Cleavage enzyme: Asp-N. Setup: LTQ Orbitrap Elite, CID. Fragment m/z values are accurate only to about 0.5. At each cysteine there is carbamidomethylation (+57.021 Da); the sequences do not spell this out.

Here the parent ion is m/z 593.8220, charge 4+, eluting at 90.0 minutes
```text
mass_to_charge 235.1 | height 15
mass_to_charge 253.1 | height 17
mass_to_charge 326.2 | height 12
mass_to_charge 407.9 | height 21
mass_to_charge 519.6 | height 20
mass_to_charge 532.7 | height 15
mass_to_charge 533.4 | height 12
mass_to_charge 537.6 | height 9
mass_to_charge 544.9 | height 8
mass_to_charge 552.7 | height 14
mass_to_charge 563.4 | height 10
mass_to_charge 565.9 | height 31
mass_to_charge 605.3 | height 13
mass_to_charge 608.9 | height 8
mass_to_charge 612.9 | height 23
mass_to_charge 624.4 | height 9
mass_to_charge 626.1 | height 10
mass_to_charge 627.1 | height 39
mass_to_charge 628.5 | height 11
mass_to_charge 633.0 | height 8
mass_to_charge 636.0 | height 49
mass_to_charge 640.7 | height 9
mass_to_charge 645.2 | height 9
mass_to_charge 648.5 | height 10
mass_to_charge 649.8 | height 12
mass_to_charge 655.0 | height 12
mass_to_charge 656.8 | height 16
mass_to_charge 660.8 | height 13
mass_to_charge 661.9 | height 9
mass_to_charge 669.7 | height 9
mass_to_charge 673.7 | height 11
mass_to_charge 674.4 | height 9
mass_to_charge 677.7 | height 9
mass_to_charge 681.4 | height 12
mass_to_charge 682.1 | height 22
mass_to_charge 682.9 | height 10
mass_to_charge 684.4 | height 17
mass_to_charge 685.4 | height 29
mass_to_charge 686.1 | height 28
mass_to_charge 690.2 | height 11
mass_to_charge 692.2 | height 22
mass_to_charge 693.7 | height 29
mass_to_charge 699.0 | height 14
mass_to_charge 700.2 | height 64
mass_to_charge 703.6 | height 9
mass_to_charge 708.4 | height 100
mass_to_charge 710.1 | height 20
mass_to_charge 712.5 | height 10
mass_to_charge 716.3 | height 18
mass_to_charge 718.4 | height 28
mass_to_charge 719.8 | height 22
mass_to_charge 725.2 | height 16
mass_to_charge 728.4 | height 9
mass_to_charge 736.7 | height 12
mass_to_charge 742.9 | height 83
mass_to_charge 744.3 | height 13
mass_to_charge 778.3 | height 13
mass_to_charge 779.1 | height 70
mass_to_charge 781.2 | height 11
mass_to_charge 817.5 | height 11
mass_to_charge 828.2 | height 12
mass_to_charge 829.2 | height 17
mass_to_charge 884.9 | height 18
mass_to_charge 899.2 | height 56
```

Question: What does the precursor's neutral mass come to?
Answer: With 1.00728 as the proton mass, (m/z − 1.00728) × 4 = 2371.259 Da.

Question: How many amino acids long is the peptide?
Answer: 21 residues.

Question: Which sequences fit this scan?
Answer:
#1 DGTRITCVKGAPLWVLKTVEE, 99%

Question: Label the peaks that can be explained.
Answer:
y_5	605.3
y_6	718.4
y_7	817.5
b_10++	544.9
b_13++	685.4
b_15++	828.2
b_20+++	742.9

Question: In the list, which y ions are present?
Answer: y5, y6 and y7.

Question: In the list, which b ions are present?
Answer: b10, b13, b15 and b20.

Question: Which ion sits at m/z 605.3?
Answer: Ion: y_5. m/z: 605.3. Corresponds to the last 5 residues (KTVEE), charge 1+.

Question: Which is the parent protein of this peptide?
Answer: Plasma membrane ATPase 1 (pma1, P09627), residues 464 to 484.